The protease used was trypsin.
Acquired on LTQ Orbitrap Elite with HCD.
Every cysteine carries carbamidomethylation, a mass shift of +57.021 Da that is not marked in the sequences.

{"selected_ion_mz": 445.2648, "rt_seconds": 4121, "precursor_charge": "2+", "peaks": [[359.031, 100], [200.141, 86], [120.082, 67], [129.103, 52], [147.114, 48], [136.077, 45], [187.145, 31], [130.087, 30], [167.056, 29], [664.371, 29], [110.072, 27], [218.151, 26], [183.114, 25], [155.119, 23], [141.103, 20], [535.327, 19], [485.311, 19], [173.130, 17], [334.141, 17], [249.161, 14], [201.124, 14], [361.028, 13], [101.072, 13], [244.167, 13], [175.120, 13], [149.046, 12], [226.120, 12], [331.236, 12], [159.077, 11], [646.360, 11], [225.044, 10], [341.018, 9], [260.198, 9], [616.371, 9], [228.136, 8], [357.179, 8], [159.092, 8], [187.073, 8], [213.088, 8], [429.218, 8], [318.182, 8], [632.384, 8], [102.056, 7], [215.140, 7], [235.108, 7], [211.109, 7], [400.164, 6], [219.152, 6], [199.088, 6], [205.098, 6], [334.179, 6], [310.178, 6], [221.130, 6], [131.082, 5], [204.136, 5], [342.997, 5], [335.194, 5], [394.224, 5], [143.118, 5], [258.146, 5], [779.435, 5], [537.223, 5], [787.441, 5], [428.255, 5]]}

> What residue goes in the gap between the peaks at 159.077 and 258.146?
Subtraction gives 99.069, which matches the residue mass of valine (V) (99.068).

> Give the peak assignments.
147.114 = y1, 260.198 = y2, 485.311 = y4, 632.384 = y5, 159.077 = b2, 258.146 = b3, 129.103 = y1-H2O, 130.087 = y1-NH3, 131.082 = a2, 101.072 = imm. Q, 120.082 = imm. F

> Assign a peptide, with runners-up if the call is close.
* TGVFPQLK (prob. 0.99)

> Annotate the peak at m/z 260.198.
It is y2 at m/z 260.198: the last 2 residues (LK), charge 1+.

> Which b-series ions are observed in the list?
b2 and b3.